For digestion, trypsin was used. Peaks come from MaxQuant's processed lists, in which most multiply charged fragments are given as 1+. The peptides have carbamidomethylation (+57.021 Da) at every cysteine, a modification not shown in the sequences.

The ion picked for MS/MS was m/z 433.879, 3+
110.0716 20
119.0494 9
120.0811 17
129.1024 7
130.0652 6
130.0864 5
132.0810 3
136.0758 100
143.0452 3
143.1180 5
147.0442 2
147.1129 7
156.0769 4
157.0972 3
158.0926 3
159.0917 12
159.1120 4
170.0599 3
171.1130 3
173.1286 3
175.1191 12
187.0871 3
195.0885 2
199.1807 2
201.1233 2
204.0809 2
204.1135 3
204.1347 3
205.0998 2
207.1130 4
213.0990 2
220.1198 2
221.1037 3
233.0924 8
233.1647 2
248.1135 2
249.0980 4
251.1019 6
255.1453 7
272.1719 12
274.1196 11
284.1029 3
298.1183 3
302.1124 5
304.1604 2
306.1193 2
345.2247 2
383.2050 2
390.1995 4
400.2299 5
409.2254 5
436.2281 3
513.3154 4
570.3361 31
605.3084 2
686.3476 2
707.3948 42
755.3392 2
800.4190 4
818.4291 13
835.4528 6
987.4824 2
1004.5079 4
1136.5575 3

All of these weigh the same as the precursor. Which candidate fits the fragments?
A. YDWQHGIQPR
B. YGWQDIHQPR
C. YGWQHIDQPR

Choice A, YDWQHGIQPR. Matching the b and y ions to the spectrum gives 8 for A, 5 for B and 5 for C.

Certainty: almost certain, 99%
What each peak is: {"y1": 175.1191, "y2": 272.1719, "y3": 400.2299, "y4": 513.3154, "y5": 570.3361, "y6": 707.3948, "y7": 835.4528, "y9": 1136.5575, "y1-NH3": 158.0926, "y2-NH3": 255.1453, "y3-NH3": 383.2050, "y7-NH3": 818.4291, "y8-NH3": 1004.5079, "a2": 251.1019, "int(GI-CO)": 143.1180, "int(GI)": 171.1130, "int(HG)": 195.0885, "int(DW-CO)": 274.1196, "int(DW)": 302.1124, "int(QHGI)": 436.2281, "Imm-H": 110.0716, "Imm-Y": 136.0758, "Imm-W": 159.0917}